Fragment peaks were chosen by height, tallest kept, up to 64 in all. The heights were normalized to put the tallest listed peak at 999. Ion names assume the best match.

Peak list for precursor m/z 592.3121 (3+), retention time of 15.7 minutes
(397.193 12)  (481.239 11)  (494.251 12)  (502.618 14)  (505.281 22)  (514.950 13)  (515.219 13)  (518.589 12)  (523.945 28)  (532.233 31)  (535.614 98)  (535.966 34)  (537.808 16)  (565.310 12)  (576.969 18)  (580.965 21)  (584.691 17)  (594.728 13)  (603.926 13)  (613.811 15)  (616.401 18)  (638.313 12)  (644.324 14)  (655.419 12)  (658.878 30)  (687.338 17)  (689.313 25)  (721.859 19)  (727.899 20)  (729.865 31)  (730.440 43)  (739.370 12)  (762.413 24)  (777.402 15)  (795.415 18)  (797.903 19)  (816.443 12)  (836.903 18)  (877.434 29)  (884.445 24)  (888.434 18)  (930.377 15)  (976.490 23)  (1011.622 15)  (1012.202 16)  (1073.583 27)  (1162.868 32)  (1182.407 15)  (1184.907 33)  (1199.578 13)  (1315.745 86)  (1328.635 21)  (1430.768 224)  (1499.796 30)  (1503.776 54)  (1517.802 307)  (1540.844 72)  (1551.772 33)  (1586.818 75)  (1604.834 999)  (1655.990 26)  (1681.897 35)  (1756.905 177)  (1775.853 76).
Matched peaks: y5 616.401, y6 730.440, y9 1073.583, y11 1315.745, y12 1430.768, y13 1517.802, y14 1604.834, y14^3 535.614, y13-18 1499.796, y14-64 1540.844, y14-18 1586.818
Proposed sequence: GLSSDNKPM(ox)VNLDKLK
Assignment confidence: 90%
Next best: none in contention
Elemental formula: C75H131N21O26S
Monoisotopic mass: 1773.9295 Da
Mass error: -8.4 ppm
Matched intensity: 61%
Bond coverage: 7 of 15
Taxon: Homo sapiens

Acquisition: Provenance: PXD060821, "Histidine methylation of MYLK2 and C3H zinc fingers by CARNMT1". The study's record names Caenorhabditis elegans and Homo sapiens. Sample details: strain: Flp-In T-REx 293 (HEK293-derived). The digestion used trypsin. Spectra from timsTOF Pro.